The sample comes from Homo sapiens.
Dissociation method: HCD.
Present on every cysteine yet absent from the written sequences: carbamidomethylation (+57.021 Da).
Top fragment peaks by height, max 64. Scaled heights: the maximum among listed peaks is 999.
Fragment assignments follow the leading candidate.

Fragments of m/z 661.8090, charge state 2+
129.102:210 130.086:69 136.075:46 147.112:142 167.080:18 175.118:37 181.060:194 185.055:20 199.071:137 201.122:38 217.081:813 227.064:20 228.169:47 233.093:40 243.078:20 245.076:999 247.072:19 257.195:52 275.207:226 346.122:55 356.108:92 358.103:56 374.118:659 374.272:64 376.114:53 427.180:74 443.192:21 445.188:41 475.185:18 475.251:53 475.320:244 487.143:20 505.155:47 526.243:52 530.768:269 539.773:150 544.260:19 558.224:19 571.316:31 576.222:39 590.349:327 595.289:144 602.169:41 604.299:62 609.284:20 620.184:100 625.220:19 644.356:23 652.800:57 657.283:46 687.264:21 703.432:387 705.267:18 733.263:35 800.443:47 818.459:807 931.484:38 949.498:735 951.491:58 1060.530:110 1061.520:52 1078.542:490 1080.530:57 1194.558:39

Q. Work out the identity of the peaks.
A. 147.112 y_1, 275.207 y_2, 374.272 y_3, 475.320 y_4, 590.349 y_5, 703.432 y_6, 818.459 y_7, 949.498 y_8, 475.251 y_8++, 1078.542 y_9, 539.773 y_9++, 604.299 y_10++, 245.076 b_2, 374.118 b_3, 505.155 b_4, 620.184 b_5, 733.263 b_6, 129.102 y_1-H2O, 130.086 y_1-NH3, 257.195 y_2-H2O, 800.443 y_7-H2O, 931.484 y_8-H2O, 1060.530 y_9-H2O, 1061.520 y_9-NH3, 530.768 y_9-H2O++, 595.289 y_10-H2O++, 227.064 b_2-H2O, 356.108 b_3-H2O, 487.143 b_4-H2O, 602.169 b_5-H2O, 217.081 a_2, 346.122 a_3, 652.800 parent-H2O++, 201.122 int(TV), 228.169 int(VK), 247.072 int(MD), 358.103 int(EMD-H2O), 376.114 int(EMD), 445.188 int(DIDT), 475.185 int(MDID)

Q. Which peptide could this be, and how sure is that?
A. DEEMDIDTVKK
Probability correct: 0.99

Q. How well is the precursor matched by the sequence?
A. m/z calculated: 661.8109. Resulting error: -2.8 ppm.